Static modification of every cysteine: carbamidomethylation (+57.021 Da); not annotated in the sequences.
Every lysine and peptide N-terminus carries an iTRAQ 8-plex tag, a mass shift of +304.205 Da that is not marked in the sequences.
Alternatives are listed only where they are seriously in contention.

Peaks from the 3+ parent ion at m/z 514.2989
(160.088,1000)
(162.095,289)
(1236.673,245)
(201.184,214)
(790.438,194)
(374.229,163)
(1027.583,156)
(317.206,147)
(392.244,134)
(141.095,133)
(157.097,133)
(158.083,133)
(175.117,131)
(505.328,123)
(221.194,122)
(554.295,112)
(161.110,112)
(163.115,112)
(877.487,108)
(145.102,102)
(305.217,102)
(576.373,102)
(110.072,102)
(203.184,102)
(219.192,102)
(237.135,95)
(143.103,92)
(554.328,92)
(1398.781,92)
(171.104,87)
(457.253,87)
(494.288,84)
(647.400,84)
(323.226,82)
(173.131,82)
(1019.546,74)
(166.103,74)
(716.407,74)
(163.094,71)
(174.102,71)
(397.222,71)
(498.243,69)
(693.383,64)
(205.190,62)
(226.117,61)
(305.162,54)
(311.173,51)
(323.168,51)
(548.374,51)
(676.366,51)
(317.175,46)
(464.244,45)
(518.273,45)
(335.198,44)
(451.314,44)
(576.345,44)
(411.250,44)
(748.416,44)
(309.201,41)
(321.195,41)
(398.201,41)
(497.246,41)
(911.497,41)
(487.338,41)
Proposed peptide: SLAASPRPPQGR - very high, 99%
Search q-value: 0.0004 | Protein match: Dolichol-phosphate mannosyltransferase subunit 1 (Dpm1, O70152) | Species: Mus musculus | Order not fixed by the main ion series: S5-R7, P9-G11
Assignments:
175.12  y1 +R
457.25  y4 +PQG
554.30  y5 +P
392.24  b1 +S
505.33  b2 +L
576.37  b3 +A
647.40  b4 +A
494.29  b7^2+ +SPR
693.38  y6-NH3
790.44  y7-NH3
1019.55  y10-NH3
548.37  a3

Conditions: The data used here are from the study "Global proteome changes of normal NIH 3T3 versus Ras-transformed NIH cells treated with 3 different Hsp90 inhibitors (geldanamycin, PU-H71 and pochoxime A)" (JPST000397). The specimen is from Mus musculus. An isogenic pair of normal and Ras-transformed NIH-3T3 mouse fibroblasts was used to test how three chemically different Hsp90 inhibitors (geldanamycin, PU-H71, pochoxime A) change the proteome, and whether transformed cells are more sensitive. Cells were treated at IC25 doses or with DMSO for 24 h, and the eight conditions were multiplexed with iTRAQ 8-plex in three biological experiments, each fractionated before LC-MS/MS. Sample details: material: cultured fibroblast cells; time: 24 h treatment; medium: DMEM with 10% fetal bovine serum; mixed in run: normal NIH-3T3 and Ras-transformed NIH-3T3 cells treated with vehicle (DMSO), geldanamycin, PU-H71 or pochoxime A. The sample was digested using trypsin. These spectra were measured on TripleTOF 5600.